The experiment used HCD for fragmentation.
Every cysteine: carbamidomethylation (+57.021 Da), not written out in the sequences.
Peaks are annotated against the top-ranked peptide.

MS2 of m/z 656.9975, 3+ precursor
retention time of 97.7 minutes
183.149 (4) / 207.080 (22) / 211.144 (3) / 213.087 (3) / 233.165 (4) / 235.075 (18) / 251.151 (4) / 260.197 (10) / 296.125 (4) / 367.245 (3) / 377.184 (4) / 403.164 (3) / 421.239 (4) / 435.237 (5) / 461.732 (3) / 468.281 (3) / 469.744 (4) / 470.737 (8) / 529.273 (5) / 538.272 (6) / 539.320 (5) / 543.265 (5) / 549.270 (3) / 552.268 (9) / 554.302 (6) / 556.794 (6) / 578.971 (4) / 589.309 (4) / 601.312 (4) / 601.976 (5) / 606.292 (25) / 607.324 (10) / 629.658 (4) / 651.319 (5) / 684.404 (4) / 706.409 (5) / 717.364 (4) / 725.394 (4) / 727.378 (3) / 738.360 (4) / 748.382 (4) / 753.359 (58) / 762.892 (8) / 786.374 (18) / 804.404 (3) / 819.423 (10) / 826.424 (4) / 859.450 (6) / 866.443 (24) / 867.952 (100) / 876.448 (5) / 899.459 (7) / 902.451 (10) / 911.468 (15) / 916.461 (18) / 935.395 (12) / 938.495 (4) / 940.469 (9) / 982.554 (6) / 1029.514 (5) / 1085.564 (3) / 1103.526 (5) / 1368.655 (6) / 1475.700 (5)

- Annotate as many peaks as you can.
  260.20 is y2 +LK, 549.27 is y4 +CE, 606.29 is y5 +G, 753.36 is y6 +F, 377.18 is y6^2, 866.44 is y7 +L, 1029.51 is y8 +Y, 1368.66 is y11 +PQN, 762.89 is y12^2 +R, 819.42 is y13^2 +L, 867.95 is y14^2 +P, 578.97 is y14^3, 911.47 is y15^2 +S, 235.08 is b2 +M[Oxidation]S, 601.31 is b5 +PLR, 826.42 is b7 +PQ, 940.47 is b8 +N, 470.74 is b8^2, 1103.53 is b9 +Y, 552.27 is b9^2, 461.73 is b8-H2O^2, 543.27 is b9-H2O^2, 207.08 is a2, 651.32 is prec-NH3^3, 183.15 is internal PL-CO, 211.14 is internal PL, 367.25 is internal PLR, 403.16 is internal CEL

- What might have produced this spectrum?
  M[Oxidation]SPLRPQNYLFGCELK (99%)